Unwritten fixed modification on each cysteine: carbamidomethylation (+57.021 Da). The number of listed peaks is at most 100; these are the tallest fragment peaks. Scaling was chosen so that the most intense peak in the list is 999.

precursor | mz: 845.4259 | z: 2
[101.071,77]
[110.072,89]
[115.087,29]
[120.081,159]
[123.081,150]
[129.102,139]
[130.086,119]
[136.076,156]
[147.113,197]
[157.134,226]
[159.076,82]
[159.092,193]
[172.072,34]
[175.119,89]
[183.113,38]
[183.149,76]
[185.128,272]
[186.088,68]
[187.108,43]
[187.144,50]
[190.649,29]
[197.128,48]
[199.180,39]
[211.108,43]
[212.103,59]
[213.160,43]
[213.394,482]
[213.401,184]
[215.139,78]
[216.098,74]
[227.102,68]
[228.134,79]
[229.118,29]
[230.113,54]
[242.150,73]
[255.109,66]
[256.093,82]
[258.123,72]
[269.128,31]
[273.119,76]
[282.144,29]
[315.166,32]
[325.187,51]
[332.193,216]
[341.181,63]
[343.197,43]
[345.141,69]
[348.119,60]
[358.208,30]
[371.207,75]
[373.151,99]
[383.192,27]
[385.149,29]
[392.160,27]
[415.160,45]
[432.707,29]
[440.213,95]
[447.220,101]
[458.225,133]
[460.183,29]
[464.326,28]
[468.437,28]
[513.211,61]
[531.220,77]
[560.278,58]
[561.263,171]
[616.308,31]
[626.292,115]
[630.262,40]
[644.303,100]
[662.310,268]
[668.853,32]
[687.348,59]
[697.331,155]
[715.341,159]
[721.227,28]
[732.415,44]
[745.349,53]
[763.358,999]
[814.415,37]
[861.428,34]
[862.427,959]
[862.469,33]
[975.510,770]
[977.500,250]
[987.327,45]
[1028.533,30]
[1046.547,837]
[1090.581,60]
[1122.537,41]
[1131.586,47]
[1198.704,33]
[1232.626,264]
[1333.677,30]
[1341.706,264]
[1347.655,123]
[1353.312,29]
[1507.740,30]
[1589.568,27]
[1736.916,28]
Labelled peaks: 147.11 [y1+ +K] | 332.19 [y3+ +GQ] | 447.22 [y4+ +D] | 561.26 [y5+ +N] | 662.31 [y6+ +T] | 763.36 [y7+ +T] | 862.43 [y8+ +V] | 975.51 [y9+ +L] | 1046.55 [y10+ +A] | 1232.63 [y11+ +W] | 1347.66 [y12+ +D] | 185.13 [b2+ +LA] | 242.15 [b3+ +G] | 343.20 [b4+ +T] | 458.23 [b5+ +D] | 644.30 [b6+ +W] | 715.34 [b7+ +A] | 1028.53 [b10+ +LVT] | 129.10 [y1-H2O+] | 130.09 [y1-NH3+] | 315.17 [y3-NH3+] | 745.35 [y7-H2O+] | 325.19 [b4-H2O+] | 440.21 [b5-H2O+] | 626.29 [b6-H2O+] | 697.33 [b7-H2O+] | 157.13 [a2+] | 616.31 [a6+] | 687.35 [a7+] | 159.08 [int. GT] | 186.09 [int. GQ] | 212.10 [int. AGT-H2O] | 213.16 [int. LV] | 216.10 [int. TN] | 230.11 [int. AGT] | 258.12 [int. WA] | 345.14 [int. AGTD] | 371.21 [int. WAL] | 373.15 [int. DWA] | 415.16 [int. NDGQ] | 460.18 [int. GTDW] | 101.07 [Q immonium] | 159.09 [W immonium]
Best match: LAGTDWALVTTNDGQK (very high, 99%)
Chemical formula: C73H116N20O26 | Precursor error: +0.2 ppm | Intensity explained: 67% | Bond coverage: 13 of 15 | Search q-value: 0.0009 | Precursor neutral mass: 1688.837 Da | Order taken from the database: L1-A2, G14-Q15

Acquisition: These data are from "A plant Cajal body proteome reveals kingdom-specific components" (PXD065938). Species of origin: Nicotiana benthamiana. Experimental condition: material: leaf; extract: streptavidin-enriched biotinylated proteins; treatment: biotin labelling; method: Q Exactive HF, top7; pooled peak list. The peptides result from digestion with trypsin. Where isotope peaks gave a fragment's charge, it was converted to its singly charged m/z.